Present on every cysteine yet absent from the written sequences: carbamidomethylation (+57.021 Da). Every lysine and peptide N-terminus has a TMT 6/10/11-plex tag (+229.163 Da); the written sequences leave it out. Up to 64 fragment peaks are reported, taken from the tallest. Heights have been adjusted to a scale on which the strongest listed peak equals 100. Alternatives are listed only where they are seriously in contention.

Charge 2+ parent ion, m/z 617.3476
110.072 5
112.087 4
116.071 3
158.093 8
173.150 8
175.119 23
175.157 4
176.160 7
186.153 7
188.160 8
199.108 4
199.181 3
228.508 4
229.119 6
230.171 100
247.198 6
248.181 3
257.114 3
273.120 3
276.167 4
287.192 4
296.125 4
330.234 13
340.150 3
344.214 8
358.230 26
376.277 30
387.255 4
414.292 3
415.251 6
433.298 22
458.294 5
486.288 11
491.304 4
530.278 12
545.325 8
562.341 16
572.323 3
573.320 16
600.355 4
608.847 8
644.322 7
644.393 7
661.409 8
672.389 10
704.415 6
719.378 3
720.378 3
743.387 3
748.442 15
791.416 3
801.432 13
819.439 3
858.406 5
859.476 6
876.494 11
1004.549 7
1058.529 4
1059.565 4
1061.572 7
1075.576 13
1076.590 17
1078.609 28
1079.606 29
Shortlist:
1. NADNVDK | 99%
Chemical formula: C46[13C]8H90N12[15N]2O18; Monoisotopic mass: 1232.6767 Da; Matched intensity: 31%; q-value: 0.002; From protein: Fatty acid synthase subunit alpha (FAS2, P19097); Position in protein: 1610-1616; Measured neutral mass: 1232.681 Da; Residues whose order the peaks leave open: none
Assignments: {"whole tag": 230.171, "b1": 344.214, "y1": 376.277, "a2": 387.255, "b2": 415.251, "y2": 491.304, "b3": 530.278, "b4": 644.322, "y4": 704.415, "b5": 743.387, "y5-H2O": 801.432, "y5": 819.439}

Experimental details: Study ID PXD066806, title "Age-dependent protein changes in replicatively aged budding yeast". Sample: Saccharomyces cerevisiae. Nuclei isolated with a kit, bead-beaten in urea buffer, reduced, alkylated, methanol/chloroform precipitated, trypsin digested, C18 desalted, TMT labelled and pooled; nano C18 LC, 2 h gradient, Q Exactive HF-X, HCD MS2. Sample details: strain: BY4743 (diploid); material: isolated nuclei. The digest was prepared with trypsin.